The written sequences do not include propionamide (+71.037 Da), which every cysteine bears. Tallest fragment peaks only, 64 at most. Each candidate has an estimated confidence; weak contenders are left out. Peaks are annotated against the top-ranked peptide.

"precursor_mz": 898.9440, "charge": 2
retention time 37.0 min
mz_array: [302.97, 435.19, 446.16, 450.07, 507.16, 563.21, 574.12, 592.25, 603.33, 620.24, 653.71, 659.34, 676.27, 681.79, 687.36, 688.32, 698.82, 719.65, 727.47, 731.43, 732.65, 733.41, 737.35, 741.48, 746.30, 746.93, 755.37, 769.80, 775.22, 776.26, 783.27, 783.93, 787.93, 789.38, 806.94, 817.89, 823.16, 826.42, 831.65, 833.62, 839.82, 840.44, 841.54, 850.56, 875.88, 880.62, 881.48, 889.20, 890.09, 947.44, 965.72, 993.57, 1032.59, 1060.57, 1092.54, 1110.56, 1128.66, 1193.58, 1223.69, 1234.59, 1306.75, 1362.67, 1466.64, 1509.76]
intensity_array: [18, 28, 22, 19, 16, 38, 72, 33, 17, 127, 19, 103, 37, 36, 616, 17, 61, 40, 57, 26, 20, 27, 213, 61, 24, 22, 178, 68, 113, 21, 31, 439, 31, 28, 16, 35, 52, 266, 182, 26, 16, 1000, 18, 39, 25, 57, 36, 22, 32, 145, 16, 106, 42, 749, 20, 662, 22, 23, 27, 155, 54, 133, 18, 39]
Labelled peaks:
435.19: y4
563.21: y5 +Q
737.35: y6 +C
850.56: y7 +I
1110.56: y9 +PY
1223.69: y10 +L
446.16: b3 +CRD
574.12: b4 +Q
687.36: b5 +L
947.44: b7 +PY
1060.57: b8 +I
1234.59: b9 +C
1362.67: b10 +Q
1509.76: b11 +F
755.37: b11++
783.93: b12++ +G
840.44: b13++ +I
1092.54: y9-H2O
659.34: a5
1032.59: a8
890.09: p-H2O++
688.32: b5 isotope
Best candidate: CRDQLPYICQFGIV, probability 99%
Share of listed intensity explained: 71% | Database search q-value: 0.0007 | Species: Homo sapiens | Neutral mass: 1795.873 Da | Order taken from the database: C1-D3, P6-Y7

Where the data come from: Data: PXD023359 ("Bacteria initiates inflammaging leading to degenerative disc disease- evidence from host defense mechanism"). Sample origin: Homo sapiens. Sample details: clinical group: normal disc. Proteolysis: trypsin. Instrument = LTQ Orbitrap Velos; fragmentation = CID. Fragment masses are of low resolution, good to about 0.5 m/z.